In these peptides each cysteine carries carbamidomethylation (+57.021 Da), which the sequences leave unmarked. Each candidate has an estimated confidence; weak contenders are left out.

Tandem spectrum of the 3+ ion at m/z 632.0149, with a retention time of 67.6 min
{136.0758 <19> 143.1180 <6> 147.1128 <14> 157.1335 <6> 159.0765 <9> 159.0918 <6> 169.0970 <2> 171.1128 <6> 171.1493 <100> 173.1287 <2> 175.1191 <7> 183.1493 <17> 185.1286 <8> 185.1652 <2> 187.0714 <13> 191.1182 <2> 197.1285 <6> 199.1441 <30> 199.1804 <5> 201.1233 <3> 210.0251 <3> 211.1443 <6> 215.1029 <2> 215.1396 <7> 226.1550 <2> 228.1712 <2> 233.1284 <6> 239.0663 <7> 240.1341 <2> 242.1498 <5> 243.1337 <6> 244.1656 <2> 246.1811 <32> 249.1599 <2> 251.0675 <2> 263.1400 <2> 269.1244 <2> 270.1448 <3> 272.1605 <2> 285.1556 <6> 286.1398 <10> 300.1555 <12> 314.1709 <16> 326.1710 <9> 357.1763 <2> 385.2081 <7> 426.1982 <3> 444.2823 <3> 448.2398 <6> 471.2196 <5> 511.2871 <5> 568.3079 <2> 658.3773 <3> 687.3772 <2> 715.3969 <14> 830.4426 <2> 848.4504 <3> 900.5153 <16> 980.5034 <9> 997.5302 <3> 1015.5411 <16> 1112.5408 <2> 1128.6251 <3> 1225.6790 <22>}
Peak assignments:
- a2, 171.1493
- y2, 246.1811
- b2, 199.1441
- y12, 1225.6790
- PI-CO internal, 183.1493
- b3, 314.1709
- y9, 900.5153
- y10, 1015.5411
- y7, 715.3969
- y1, 147.1128
- DA internal, 187.0714
- DAL internal, 300.1555
- VDA internal, 286.1398
- PID internal, 326.1710
- DA-CO internal, 159.0765
- AL internal, 185.1286
- b4, 385.2081
- LGN internal, 285.1556
- AL-CO internal, 157.1335
- LG internal, 171.1128
- PI internal, 211.1443
- LG-CO internal, 143.1180
- y4, 448.2398
- ALG internal, 242.1498
- PIDGK internal, 511.2871
- y6, 658.3773
- y17++, 848.4504
- y10-H2O, 997.5302
- LS internal, 201.1233
- y11, 1128.6251
- y5-H2O++, 272.1605
- DALG internal, 357.1763
- LS-CO internal, 173.1287
- VD internal, 215.1029
- y2-H2O, 228.1712
- PIDGKG internal, 568.3079
- GNP internal, 269.1244
Possible sequences:
  VVDALGNPIDGKGPLSDVK, 0.99
Modified residues: none
Monoisotopic mass: 1893.0207 Da
Error: +1.1 ppm
Intensity explained: 78%
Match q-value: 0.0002
Residues whose order the peaks leave open: L5-N7, G11-K12, P14-L15, S16-D17

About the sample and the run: The proteins were cleaved with trypsin. Which instrument? Q Exactive.